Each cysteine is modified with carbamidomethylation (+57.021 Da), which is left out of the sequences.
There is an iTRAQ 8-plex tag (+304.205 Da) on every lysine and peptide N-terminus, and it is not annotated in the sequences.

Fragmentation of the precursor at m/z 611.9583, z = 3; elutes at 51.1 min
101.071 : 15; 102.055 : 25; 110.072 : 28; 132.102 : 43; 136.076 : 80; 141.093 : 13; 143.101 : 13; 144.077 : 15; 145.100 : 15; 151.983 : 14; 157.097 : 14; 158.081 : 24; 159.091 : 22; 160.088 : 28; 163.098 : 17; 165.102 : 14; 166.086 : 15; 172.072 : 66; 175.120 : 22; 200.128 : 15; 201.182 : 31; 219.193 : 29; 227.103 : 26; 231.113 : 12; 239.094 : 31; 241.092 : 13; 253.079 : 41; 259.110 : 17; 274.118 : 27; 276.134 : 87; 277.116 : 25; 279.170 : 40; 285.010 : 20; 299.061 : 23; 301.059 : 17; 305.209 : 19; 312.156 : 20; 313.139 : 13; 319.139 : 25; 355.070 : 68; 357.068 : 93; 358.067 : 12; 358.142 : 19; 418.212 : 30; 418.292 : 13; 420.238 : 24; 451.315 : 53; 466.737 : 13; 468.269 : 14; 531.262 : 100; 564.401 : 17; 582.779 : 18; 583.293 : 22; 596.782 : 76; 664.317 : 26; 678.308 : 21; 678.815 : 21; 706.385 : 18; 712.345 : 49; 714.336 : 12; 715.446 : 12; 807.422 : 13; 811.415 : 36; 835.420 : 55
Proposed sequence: YTHEPEMYAEFL (high)
PTMs: only the fixed ones
Formula: C78[13C]7H120N17[15N]O25S
Theoretical neutral mass: 1832.8598 Da
Error: -3.7 ppm
Intensity explained: 33%
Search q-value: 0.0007
Species: Penaeus vannamei
Specificity: one end was not made by the enzyme
Order not shown by the fragments: T2-H3, A9-E10
Peak labels:
imm. E 102.055
imm. H 110.072
y1 132.102
imm. Y 136.076
y2 279.170
intact tag 305.209
int PEM 358.142
b4++ 418.212
b5++ 466.737
b1 468.269
b6++ 531.262
b7++ 596.782
b8++ 678.308
b8++ 13C 678.815
b3 706.385
a4 807.422
b4 835.420

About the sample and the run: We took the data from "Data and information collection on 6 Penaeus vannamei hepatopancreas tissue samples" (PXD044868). The sample was obtained from Penaeus vannamei. The sample: material: hepatopancreas; treatment: white spot syndrome virus infection; time: 12 h post infection. Digestion protease: trypsin. The instrument used was Q Exactive HF.